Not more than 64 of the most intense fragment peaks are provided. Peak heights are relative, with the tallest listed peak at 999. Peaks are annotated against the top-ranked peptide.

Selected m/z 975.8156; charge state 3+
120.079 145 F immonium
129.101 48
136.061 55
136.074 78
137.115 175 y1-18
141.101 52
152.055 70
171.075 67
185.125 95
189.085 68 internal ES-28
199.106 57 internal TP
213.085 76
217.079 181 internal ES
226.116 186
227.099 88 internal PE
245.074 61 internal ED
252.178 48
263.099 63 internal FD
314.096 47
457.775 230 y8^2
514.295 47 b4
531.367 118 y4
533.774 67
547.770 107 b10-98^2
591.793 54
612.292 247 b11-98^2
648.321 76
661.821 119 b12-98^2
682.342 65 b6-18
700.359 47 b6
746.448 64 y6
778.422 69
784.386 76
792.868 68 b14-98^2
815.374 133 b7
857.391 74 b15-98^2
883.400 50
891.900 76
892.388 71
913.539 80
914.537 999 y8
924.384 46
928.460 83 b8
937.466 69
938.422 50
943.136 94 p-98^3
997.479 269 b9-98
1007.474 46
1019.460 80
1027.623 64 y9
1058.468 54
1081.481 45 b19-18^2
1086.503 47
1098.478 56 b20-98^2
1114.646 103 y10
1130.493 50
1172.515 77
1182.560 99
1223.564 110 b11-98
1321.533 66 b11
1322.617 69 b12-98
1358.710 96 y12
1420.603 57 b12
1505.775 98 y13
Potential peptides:
1. R(+10)VTFGEDLS(ph)PEVFDESLPANTPLR(+10)K(+8) 0.99
Mods: a heavy SILAC label on R1, phosphorylation on S9, a heavy SILAC label on R24 and a heavy SILAC label on K25; Calculated monoisotopic mass: 2924.4315 Da; Mass error: -2.2 ppm; Intensity explained: 68%; Backbone bonds with an ion: 12 of 24; Protein: Cell division cycle-associated protein 2 (CDCA2, Q69YH5); Protein's organism: Homo sapiens; Precursor neutral mass: 2924.425 Da; Order taken from the database: R1-F4, G5-E6, S9-E11, D14-E15, P18-A19, N20-T21, P22-K25

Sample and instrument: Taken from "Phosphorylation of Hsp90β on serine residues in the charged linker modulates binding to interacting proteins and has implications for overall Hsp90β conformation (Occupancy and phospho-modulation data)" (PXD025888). Organism of origin: Homo sapiens. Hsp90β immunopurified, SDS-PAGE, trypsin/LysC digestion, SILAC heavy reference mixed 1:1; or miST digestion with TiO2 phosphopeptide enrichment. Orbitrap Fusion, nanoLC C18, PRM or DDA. Acquisition was done on Orbitrap Fusion.